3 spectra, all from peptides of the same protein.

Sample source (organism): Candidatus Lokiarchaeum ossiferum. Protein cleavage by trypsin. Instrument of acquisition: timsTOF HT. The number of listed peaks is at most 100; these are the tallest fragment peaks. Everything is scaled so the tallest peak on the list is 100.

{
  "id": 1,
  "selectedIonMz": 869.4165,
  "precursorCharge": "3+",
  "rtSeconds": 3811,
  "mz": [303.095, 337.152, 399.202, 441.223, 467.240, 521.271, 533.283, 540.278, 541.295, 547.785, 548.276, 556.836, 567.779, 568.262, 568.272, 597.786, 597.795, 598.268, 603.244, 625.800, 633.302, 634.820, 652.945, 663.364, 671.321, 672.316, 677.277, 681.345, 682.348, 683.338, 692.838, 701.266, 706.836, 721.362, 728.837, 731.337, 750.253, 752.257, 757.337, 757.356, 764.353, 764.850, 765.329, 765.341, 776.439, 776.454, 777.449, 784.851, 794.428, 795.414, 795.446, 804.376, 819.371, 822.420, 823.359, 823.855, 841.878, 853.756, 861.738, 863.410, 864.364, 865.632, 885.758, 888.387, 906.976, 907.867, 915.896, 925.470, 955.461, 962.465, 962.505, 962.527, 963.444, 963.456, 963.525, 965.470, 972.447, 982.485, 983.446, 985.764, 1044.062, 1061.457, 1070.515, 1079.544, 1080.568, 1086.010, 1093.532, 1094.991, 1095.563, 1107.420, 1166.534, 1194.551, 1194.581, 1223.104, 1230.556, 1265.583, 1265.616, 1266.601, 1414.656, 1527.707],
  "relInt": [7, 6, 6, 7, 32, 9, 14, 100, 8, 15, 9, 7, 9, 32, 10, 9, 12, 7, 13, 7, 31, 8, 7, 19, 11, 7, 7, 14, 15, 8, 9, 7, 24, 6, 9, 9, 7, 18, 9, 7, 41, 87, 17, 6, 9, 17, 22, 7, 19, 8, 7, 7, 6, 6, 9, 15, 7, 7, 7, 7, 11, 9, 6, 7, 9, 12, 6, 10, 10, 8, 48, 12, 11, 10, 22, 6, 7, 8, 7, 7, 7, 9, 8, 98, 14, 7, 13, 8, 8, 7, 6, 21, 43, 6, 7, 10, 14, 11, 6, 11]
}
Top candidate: YFRPVLGEMGDFDPGMLIEYEK (very high, 99%)
Matched peaks:
467.240,b_3
540.278,y_9^2
568.262,y_4
597.786,y_10^2
633.302,b_11^2
663.364,b_5
671.321,y_11^2
681.345,y_5
706.836,b_12^2
728.837,y_12^2
757.356,y_13^2
764.353,b_13^2
776.439,b_6
794.428,y_6
804.376,b_14-NH3^2
863.410,p-H2O^3
915.896,y_16^2
925.470,y_7
962.505,b_8
963.444,y_17-H2O^2
963.456,b_17^2
965.470,y_8-NH3
972.447,y_17^2
982.485,y_8
1070.515,y_19^2
1079.544,y_9
1093.532,b_9
1194.581,y_10
1230.556,b_21^2
1265.583,b_11
1527.707,b_13

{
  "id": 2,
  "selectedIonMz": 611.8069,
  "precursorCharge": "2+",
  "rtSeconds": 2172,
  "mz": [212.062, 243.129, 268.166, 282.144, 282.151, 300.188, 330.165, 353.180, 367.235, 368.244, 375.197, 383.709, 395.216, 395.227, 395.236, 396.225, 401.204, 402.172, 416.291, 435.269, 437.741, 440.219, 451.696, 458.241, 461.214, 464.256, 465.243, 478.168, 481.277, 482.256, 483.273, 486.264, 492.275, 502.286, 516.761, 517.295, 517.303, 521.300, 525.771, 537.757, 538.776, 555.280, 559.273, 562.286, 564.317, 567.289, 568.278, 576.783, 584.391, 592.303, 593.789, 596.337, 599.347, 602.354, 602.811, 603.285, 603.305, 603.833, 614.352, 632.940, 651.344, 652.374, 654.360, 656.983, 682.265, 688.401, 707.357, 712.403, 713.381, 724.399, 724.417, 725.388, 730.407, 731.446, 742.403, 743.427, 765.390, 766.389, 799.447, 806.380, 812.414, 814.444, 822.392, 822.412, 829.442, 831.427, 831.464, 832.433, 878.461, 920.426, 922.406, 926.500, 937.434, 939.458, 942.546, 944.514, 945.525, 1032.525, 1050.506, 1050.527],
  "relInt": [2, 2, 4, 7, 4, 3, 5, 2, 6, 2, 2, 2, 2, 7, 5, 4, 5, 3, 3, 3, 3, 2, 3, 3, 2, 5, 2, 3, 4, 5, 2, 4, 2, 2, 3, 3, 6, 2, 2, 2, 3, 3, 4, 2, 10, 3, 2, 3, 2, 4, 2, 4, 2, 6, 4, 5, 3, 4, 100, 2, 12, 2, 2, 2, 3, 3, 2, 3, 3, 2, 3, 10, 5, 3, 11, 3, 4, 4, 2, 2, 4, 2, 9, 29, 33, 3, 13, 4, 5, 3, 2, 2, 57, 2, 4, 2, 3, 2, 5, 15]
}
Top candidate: ATLDGNSEFLR (very high, 99%)
Matched peaks:
268.166,b_3-H2O
330.165,internal TLD
401.204,b_4
435.269,y_3
440.219,b_5-H2O
516.761,y_9-H2O^2
525.771,y_9^2
564.317,y_4
567.289,y_10-H2O^2
602.811,p-H2O^2
603.285,p-NH3^2
651.344,y_5
765.390,y_6
822.412,y_7
920.426,y_8-NH3
937.434,y_8
1032.525,y_9-H2O
1050.527,y_9

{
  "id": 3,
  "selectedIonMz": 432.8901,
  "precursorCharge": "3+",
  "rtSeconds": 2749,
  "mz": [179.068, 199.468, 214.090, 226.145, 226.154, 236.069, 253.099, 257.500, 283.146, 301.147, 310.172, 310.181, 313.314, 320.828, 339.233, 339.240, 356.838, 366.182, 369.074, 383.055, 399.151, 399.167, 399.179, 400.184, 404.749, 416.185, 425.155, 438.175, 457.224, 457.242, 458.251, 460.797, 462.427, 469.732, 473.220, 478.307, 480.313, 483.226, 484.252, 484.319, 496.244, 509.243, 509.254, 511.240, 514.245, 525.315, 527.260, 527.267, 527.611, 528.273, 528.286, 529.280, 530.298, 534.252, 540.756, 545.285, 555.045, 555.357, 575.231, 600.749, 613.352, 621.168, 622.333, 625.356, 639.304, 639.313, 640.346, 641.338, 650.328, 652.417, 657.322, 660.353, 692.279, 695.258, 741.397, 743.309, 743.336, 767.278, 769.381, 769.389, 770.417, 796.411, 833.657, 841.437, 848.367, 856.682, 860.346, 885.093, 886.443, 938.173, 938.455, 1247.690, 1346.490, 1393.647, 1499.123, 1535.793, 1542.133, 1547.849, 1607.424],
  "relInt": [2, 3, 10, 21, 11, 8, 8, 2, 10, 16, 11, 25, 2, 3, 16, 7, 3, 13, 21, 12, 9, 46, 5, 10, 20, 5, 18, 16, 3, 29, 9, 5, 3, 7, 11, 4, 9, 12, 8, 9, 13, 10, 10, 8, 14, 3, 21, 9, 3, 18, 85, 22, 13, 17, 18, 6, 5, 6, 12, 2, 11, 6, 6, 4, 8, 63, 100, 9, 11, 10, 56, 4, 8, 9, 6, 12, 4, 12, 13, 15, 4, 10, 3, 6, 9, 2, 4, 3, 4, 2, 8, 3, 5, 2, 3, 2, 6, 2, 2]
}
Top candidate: KPWDIEAFYK (very high, 99%)
Matched peaks:
226.154,b_2
310.172,y_2
399.167,internal PWD
457.242,y_3
509.254,b_4-H2O
527.260,b_4
528.286,y_4
622.333,b_5-H2O
639.313,y_5-H2O
640.346,b_5
657.322,y_5
769.389,b_6
770.417,y_6

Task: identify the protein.
Glutamyl-tRNA(Gln) amidotransferase subunit E (gatE, A0ABY6HRA0).

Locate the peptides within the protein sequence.
YFRPVLGEMGDFDPGMLIEYEK (54-75), ATLDGNSEFLR (434-444), KPWDIEAFYK (478-487).

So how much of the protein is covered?
Together they cover 43 out of 664 residues (6%).